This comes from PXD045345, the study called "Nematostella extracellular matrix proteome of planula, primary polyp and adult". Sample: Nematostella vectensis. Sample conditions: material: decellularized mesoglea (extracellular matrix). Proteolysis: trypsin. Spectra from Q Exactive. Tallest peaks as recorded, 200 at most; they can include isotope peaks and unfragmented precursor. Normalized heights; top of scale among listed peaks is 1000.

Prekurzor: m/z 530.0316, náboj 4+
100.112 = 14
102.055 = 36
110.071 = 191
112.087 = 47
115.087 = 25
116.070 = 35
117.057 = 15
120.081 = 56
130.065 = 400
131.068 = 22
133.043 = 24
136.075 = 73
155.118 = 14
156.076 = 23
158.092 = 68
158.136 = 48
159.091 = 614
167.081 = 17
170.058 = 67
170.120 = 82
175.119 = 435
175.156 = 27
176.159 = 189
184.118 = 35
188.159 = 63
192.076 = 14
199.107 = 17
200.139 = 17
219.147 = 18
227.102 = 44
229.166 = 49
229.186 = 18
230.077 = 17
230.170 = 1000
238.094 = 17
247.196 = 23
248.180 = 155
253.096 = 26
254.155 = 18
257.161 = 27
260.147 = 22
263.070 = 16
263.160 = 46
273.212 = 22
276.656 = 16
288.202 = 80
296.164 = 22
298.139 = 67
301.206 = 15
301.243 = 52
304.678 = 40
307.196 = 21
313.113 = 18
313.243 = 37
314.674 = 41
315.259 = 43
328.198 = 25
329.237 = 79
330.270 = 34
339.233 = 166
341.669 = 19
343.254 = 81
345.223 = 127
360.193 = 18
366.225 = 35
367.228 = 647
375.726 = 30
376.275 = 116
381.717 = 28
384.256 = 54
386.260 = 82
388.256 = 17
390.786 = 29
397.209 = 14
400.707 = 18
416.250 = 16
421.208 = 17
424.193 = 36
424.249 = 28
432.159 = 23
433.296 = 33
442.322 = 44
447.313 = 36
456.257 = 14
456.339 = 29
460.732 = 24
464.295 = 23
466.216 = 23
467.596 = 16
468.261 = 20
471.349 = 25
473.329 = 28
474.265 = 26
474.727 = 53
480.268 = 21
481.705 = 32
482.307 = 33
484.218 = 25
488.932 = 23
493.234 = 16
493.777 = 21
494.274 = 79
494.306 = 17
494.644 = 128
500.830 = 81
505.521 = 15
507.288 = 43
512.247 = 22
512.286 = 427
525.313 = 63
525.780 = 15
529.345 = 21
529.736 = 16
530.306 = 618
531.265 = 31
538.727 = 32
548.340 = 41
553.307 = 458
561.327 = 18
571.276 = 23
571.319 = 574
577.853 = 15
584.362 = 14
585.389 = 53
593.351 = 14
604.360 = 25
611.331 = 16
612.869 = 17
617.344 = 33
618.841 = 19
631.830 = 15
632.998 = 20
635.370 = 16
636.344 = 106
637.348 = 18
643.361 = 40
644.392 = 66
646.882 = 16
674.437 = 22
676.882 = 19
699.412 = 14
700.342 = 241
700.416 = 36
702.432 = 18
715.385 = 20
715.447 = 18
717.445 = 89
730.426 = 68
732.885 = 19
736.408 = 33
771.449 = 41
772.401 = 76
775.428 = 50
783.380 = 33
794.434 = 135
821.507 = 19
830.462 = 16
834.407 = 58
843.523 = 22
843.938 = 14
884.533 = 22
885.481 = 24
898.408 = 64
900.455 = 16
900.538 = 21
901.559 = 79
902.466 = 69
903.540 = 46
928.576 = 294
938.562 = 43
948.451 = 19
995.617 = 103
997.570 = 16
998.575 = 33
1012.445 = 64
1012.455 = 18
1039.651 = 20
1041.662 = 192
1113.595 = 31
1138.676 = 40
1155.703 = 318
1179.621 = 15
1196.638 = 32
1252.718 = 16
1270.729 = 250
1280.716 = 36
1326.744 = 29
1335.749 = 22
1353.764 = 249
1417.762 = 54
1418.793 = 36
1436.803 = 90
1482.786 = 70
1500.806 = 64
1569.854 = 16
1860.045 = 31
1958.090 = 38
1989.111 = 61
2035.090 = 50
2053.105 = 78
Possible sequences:
1) [TMT6plex]-HWM[Oxidation]M[Oxidation]DNIK[TMT6plex]PEAVR: secure
Mods: a TMT 6/10/11-plex tag on the N-terminus, oxidation on M3, oxidation on M4 and a TMT 6/10/11-plex tag on K8
Formula: C87[13C]8H151N23[15N]2O25S2
Precursor mass error: +0.4 ppm
Intensity explained: 51%
Bond coverage: 11 of 12
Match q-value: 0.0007
Protein: Uncharacterized protein (NEMVEDRAFT_v1g242083, A7S0Z5)
Residues: 69-81
Protein's organism: Nematostella vectensis
Observed mass: 2116.097 Da
Ion assignments: [(175.119, "y(1)"), (345.223, "y(3)"), (474.265, "y(4)"), (571.319, "y(5)"), (928.576, "y(6)"), (1041.662, "y(7)"), (1155.703, "y(8)"), (1270.729, "y(9)"), (424.249, "y(9) 3+"), (1417.762, "y(10)"), (367.228, "b(1)"), (184.118, "b(1) 2+"), (553.307, "b(2)"), (700.342, "b(3)"), (424.193, "b(4) 2+"), (481.705, "b(5) 2+"), (538.727, "b(6) 2+"), (158.092, "y(1)-NH3"), (257.161, "y(2)-NH3"), (328.198, "y(3)-NH3"), (456.257, "y(4)-H2O"), (1138.676, "y(8)-NH3"), (1252.718, "y(9)-H2O"), (1353.764, "y(10)-CH4SO"), (1500.806, "y(11)-CH4SO"), (636.344, "b(3)-CH4SO"), (341.669, "b(3)-H2O 2+"), (783.380, "b(4)-CH4SO"), (898.408, "b(5)-CH4SO"), (1012.445, "b(6)-CH4SO"), (1482.786, "b(8)-CH4SO"), (339.233, "a(1)"), (525.313, "a(2)"), (199.107, "internal PE-CO"), (227.102, "internal PE"), (230.077, "internal DN"), (263.070, "internal M[Oxidation]D"), (298.139, "internal PEA"), (397.209, "internal PEAV"), (471.349, "internal IK[TMT6plex]"), (584.362, "internal K[TMT6plex]PE"), (585.389, "internal NIK[TMT6plex]"), (700.416, "internal DNIK[TMT6plex]"), (102.055, "Imm-E"), (110.071, "Imm-H"), (112.087, "Imm-R-NH3"), (159.091, "Imm-W"), (230.170, "whole tag"), (637.348, "b(3)-CH4SO iso1")]